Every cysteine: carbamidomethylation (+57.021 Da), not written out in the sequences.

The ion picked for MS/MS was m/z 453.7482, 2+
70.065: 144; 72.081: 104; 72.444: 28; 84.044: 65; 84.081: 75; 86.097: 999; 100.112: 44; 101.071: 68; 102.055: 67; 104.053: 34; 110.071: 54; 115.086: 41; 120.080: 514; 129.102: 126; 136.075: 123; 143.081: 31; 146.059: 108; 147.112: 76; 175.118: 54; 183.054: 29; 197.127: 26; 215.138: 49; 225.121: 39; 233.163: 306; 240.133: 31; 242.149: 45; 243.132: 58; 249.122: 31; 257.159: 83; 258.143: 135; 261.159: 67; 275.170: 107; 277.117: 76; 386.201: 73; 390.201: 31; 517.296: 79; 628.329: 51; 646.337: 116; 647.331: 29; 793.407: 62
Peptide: LFELEQK
P(correct): 99%
Modified residues: none; Elemental formula: C42H67N9O13; Error: -4.4 ppm; Protein match: Peptide chain release factor 2 (prfB, A0A0K2GCL6); Position in protein: 291-297; Measured neutral mass: 905.482 Da; Residues the ladder does not order: L4-E5
Peak annotations:
70.065: 144 "none"; 72.081: 104 "none"; 72.444: 28 "none"; 84.044: 65 "Imm-E-H2O"; 84.081: 75 "Imm-K-NH3"; 86.097: 999 "Imm-L/I"; 100.112: 44 "none"; 101.071: 68 "Imm-Q"; 102.055: 67 "Imm-E"; 104.053: 34 "none"; 110.071: 54 "none"; 115.086: 41 "none"; 120.080: 514 "Imm-F"; 129.102: 126 "y1-H2O"; 136.075: 123 "none"; 143.081: 31 "none"; 146.059: 108 "none"; 147.112: 76 "y1"; 175.118: 54 "none"; 183.054: 29 "none"; 197.127: 26 "none"; 215.138: 49 "internal EL-CO"; 225.121: 39 "internal EL-H2O"; 233.163: 306 "a2"; 240.133: 31 "none"; 242.149: 45 "none"; 243.132: 58 "internal EL"; 249.122: 31 "internal FE-CO"; 257.159: 83 "y2-H2O"; 258.143: 135 "y2-NH3"; 261.159: 67 "b2"; 275.170: 107 "y2"; 277.117: 76 "internal FE"; 386.201: 73 "y3-H2O"; 390.201: 31 "b3"; 517.296: 79 "y4"; 628.329: 51 "y5-H2O"; 646.337: 116 "y5"; 647.331: 29 "none"; 793.407: 62 "y6"

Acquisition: The sample derives from Nitrospira moscoviensis. The proteins underwent trypsin digestion. Instrument | Q Exactive.